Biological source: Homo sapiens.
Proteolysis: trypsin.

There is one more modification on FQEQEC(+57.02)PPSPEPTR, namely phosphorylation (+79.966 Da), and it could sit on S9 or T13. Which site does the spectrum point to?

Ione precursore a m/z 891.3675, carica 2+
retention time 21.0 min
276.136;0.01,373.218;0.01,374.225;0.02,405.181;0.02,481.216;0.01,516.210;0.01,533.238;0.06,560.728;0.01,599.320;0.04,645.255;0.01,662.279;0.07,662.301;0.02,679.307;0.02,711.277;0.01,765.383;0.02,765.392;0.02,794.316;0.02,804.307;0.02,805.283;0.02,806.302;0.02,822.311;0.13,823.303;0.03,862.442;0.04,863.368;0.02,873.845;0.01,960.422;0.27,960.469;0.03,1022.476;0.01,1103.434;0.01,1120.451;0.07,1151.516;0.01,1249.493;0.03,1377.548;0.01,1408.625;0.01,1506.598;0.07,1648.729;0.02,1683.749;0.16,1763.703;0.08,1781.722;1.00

Localization to S9 is in line with y_3 at 373.218 and y_5 at 599.320; localization to T13 is not. The modification is assigned to S9: FQEQEC(+57.02)PPS(+79.97)PEPTR.

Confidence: high
Interpreted peaks:
mz,ion
1781.72,precursor
960.42,y_8
822.31,b_6
1120.45,y_9
1506.60,y_12
662.28,b_5
533.24,b_4
862.44,y_8-H3PO4
599.32,y_5
1249.49,y_10
405.18,b_3
805.28,b_6-NH3
804.31,b_6-H2O
765.39,y_7-H3PO4
794.32,a_6
863.37,y_7
373.22,y_3
560.73,y_9^2
1408.63,y_12-H3PO4
645.26,b_5-NH3
1103.43,y_9-NH3
1022.48,y_9-H3PO4
1151.52,y_10-H3PO4
516.21,b_4-NH3
1377.55,y_11
276.14,b_2